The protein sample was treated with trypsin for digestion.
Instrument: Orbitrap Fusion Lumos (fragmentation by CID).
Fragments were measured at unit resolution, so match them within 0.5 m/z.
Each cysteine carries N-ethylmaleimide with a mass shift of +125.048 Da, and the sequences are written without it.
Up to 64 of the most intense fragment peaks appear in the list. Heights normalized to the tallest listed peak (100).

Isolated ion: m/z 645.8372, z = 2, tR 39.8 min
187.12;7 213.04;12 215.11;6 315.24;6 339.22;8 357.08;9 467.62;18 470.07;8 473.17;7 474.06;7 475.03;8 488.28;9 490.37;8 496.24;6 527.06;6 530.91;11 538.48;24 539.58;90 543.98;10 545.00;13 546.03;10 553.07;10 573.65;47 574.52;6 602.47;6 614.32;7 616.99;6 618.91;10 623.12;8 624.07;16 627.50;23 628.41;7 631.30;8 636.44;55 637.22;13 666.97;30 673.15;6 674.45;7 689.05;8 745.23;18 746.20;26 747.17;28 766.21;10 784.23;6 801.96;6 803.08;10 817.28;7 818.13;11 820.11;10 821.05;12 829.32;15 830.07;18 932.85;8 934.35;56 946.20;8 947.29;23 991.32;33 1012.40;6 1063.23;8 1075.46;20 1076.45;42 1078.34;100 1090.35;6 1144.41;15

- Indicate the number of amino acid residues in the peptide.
  Residue count: 13.

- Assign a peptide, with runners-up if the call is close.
  1. VLSGPAVNFSGDK 99%

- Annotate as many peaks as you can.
  213.04 [b2], 357.08 [b4], 467.62 [y9²⁺], 496.24 [y10²⁺], 539.58 [y11²⁺], 553.07 [y5], 636.44 [prec-H2O²⁺], 666.97 [y6], 766.21 [y7], 934.35 [y9], 991.32 [y10], 1012.40 [b11-NH3], 1078.34 [y11], 1144.41 [b12]